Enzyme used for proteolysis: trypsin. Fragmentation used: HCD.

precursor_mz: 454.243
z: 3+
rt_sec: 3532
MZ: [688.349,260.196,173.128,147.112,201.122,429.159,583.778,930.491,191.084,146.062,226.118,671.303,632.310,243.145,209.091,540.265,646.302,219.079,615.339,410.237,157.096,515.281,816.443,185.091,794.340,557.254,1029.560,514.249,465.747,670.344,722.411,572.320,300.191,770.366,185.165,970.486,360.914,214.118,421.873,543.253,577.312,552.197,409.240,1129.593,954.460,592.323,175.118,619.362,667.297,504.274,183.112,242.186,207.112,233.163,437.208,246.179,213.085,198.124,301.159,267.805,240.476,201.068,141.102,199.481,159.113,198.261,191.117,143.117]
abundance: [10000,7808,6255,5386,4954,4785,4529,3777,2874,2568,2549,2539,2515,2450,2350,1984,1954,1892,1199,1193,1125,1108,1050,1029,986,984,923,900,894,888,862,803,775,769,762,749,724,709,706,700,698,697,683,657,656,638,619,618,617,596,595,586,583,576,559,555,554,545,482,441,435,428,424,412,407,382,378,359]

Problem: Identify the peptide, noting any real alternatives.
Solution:
1) MSLVNKPSEDIK, almost certain

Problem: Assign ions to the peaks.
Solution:
| m/z | ion |
|---|---|
| 688.349 | y6+ |
| 260.196 | y2+ |
| 147.112 | y1+ |
| 429.159 | internal PSED |
| 930.491 | y8+ |
| 191.084 | a2+ |
| 219.079 | b2+ |
| 615.339 | y11++ |
| 515.281 | y9++ |
| 816.443 | y7+ |
| 1029.560 | y9+ |
| 465.747 | y8++ |
| 670.344 | y6-H2O+ |
| 300.191 | internal SLV |
| 242.186 | y2-H2O+ |
| 201.068 | b2-H2O+ |

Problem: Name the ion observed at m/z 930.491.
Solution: The signal at m/z 930.491 is annotated y8+: the last 8 residues (NKPSEDIK), charge 1+.

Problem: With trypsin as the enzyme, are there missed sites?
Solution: None.

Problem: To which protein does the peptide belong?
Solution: Beta sliding clamp (B9G79_00140, A0A1Z3N3P9, Bdellovibrio bacteriovorus), residues 177 to 188.

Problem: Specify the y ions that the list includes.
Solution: y1, y2, y6, y7, y8, y9 and y11.